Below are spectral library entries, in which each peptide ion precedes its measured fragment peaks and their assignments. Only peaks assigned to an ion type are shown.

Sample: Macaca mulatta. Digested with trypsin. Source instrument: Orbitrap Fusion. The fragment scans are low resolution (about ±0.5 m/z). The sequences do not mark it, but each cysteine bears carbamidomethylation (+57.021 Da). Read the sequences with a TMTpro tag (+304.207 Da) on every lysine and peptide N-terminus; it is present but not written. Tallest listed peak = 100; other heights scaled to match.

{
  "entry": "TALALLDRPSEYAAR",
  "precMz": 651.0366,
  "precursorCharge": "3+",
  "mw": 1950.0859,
  "peaks": [[475.3, 100, "y8++"], [480.3, 30, "y4"], [481.3, 9, "y4 M+1"], [579.9, 40, "b8++"], [590.4, 16, "b3"], [645.1, 12, "parent-H2O+++"], [661.4, 25, "b4"], [727.5, 7, "b11-H2O++"], [736.5, 46, "b11++"], [773.5, 10, "y14++"], [774.5, 26, "b5"], [775.5, 14, "b5 M+1"], [793.5, 57, "y7"], [794.5, 22, "y7 M+1"], [818.0, 16, "b12++"], [853.5, 35, "b13++"], [887.6, 11, "b6"], [888.5, 6, "b6 M+1"], [889.1, 53, "b14++"], [949.5, 14, "y8"], [1002.7, 47, "b7"], [1003.7, 18, "b7 M+1"], [1047.5, 13, "y9-NH3"]]
}
Confidence in the match: 99%

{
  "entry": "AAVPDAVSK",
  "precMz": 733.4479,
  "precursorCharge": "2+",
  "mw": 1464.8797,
  "peaks": [[376.3, 11, "b1"], [447.3, 32, "b2"], [451.4, 12, "y1"], [518.4, 5, "a3"], [538.4, 20, "y2"], [546.4, 84, "b3"], [637.5, 8, "y3"], [708.5, 42, "y4"], [709.4, 6, "y4 M+1"], [724.5, 12, "parent-H2O++"], [758.5, 30, "b5"], [829.4, 6, "b6"], [920.6, 100, "y6"], [921.6, 21, "y6 M+1"], [928.6, 14, "b7"], [1019.6, 13, "y7"], [1090.7, 9, "y8"]]
}
Confidence in the match: 99%

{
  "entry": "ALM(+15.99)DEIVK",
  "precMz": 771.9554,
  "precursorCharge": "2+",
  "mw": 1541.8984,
  "peaks": [[451.3, 100, "y1"], [550.4, 67, "y2"], [663.5, 41, "y3"], [751.5, 86, "b4"], [763.0, 37, "parent-H2O++"], [792.6, 97, "y4"], [880.5, 27, "b5"], [907.6, 32, "y5"], [993.6, 57, "b6"], [994.4, 15, "b6 M+1"], [1092.6, 90, "b7"], [1093.7, 19, "b7 M+1"], [1167.7, 36, "y7"]]
}
Confidence in the match: 99%

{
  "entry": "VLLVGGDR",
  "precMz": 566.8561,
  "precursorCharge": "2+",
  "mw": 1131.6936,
  "peaks": [[175.1, 9, "y1"], [376.3, 8, "a1"], [387.1, 10, "y4-NH3"], [404.3, 39, "b1 or y4"], [486.3, 6, "y5-NH3"], [503.3, 9, "y5"], [517.4, 22, "b2"], [557.9, 33, "parent-H2O++"], [602.6, 5, "a3"], [616.4, 15, "y6"], [630.5, 36, "b3"], [631.4, 8, "b3 M+1"], [729.5, 100, "y7 or b4"], [786.6, 15, "b5"], [843.5, 5, "b6"], [958.6, 82, "b7"], [959.7, 19, "b7 M+1"]]
}
Confidence in the match: 99%